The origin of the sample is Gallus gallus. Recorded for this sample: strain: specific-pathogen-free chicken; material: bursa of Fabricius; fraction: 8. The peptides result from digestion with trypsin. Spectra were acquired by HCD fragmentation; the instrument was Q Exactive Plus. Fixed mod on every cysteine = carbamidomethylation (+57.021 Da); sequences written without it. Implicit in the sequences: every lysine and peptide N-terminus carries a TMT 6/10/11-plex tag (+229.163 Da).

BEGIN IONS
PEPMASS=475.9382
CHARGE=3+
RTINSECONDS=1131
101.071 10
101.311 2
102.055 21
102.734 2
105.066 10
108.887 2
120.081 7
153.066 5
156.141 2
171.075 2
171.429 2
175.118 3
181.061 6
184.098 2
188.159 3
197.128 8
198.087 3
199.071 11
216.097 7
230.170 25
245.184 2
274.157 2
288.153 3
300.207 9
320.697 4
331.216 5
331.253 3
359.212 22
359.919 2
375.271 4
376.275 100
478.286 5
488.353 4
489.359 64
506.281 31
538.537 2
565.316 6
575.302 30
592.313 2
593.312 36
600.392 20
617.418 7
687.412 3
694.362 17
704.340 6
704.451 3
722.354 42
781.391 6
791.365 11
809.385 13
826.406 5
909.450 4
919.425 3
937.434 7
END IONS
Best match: EFSESQLK
Certainty: 99%
Modified residues: only the fixed ones
Elemental formula: C58[13C]8H106N12[15N]2O20
Theoretical neutral mass: 1424.7917 Da
Matched intensity: 79%
Bonds covered: 7 of 7
Protein: Transgelin (TAGLN, P19966)
Position in protein: 162-169
Species: Gallus gallus
Neutral mass: 1424.793 Da
Interpreted peaks:
376.275 → y1+
489.359 → y2+
245.184 → y2++
617.418 → y3+
704.451 → y4+
359.212 → b1+
506.281 → b2+
593.312 → b3+
722.354 → b4+
809.385 → b5+
600.392 → y3-NH3+
575.302 → b3-H2O+
704.340 → b4-H2O+
331.216 → a1+
478.286 → a2+
565.316 → a3+
694.362 → a4+
781.391 → a5+
198.087 → int(SQ-H2O)
216.097 → int(SQ)
101.071 → Imm-Q
102.055 → Imm-E
120.081 → Imm-F
230.170 → tag ion